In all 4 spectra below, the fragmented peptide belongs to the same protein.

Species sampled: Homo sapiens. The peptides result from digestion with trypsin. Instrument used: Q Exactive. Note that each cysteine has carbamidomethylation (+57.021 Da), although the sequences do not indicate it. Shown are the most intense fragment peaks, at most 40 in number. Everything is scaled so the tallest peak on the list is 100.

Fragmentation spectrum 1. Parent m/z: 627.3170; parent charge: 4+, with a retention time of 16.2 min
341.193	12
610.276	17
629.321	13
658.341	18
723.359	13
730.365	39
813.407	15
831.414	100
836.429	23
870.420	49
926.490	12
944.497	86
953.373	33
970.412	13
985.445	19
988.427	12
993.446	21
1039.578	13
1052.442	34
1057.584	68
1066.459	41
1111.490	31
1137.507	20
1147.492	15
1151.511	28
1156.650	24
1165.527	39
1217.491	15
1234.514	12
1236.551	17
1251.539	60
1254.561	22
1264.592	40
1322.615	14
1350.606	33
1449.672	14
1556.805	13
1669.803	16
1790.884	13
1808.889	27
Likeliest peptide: NALYHVHN[+0.9840]GEDVVLLTTCKHGK
Reliability: highly likely, 95%
Competing matches: -
Explained peaks:
341.193 y3
629.321 y5
730.365 y6
831.414 y7
944.497 y8
1057.584 y9
1156.650 y10
1556.805 y14
836.429 y15(2+)
1808.889 y16
1251.539 b11
1350.606 b12
1449.672 b13
813.407 y7-H2O
926.490 y8-H2O
1039.578 y9-H2O
1790.884 y16-H2O
1234.514 b11-NH3
1322.615 a12

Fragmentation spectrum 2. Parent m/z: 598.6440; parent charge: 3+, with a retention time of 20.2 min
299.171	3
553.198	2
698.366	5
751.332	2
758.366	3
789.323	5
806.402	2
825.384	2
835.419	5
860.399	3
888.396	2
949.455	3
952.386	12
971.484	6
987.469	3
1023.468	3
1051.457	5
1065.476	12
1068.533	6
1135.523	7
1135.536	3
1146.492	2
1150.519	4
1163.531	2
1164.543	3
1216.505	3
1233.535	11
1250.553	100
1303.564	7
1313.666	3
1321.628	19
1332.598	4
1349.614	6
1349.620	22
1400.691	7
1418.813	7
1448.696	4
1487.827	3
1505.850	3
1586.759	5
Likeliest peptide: NALYHVHNGEDVVLLT
Reliability: almost certain, 99%
Competing matches: -
Explained peaks:
299.171 b3
698.366 b6
835.419 b7
949.455 b8
1135.523 b10
1250.553 b11
1349.620 b12
1448.696 b13
1233.535 b11-NH3
1332.598 b12-NH3
1321.628 a12

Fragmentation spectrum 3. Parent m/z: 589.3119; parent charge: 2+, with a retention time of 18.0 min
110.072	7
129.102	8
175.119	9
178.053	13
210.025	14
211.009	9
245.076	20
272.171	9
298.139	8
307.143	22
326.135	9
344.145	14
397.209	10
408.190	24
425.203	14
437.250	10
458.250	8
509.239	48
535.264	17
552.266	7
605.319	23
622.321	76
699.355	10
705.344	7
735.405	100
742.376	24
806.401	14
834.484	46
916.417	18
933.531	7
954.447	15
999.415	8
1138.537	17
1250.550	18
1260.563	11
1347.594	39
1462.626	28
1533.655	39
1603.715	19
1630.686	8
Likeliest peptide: EDVVLLTTCK
Reliability: almost certain, 99%
Competing matches: -
Explained peaks:
307.143 y2
408.190 y3
509.239 y4
622.321 y5
735.405 y6
245.076 b2
344.145 b3
129.102 y1-H2O
326.135 b3-H2O
425.203 b4-H2O

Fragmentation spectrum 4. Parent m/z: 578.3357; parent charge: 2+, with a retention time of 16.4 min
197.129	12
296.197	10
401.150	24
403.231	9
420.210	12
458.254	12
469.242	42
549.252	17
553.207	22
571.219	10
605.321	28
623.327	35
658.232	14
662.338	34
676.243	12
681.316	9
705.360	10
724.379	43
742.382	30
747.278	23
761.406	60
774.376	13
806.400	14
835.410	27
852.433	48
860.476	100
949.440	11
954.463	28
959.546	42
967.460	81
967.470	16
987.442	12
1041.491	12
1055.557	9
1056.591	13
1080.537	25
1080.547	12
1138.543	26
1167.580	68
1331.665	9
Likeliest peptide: VPVVVIEGESK
Reliability: almost certain, 99%
Competing matches: -
Explained peaks:
420.210 y4
549.252 y5
662.338 y6
761.406 y7
860.476 y8
959.546 y9
1056.591 y10
197.129 b2
296.197 b3

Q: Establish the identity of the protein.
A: Exostosin-1 (EXT1, Q16394).

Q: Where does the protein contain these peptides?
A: NALYHVHNGEDVVLLT (281-296), NALYHVHNGEDVVLLTTCKHGK (281-302), EDVVLLTTCK (290-299), VPVVVIEGESK (534-544).

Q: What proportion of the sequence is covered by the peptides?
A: 4% of the protein: 33 of 746 residues.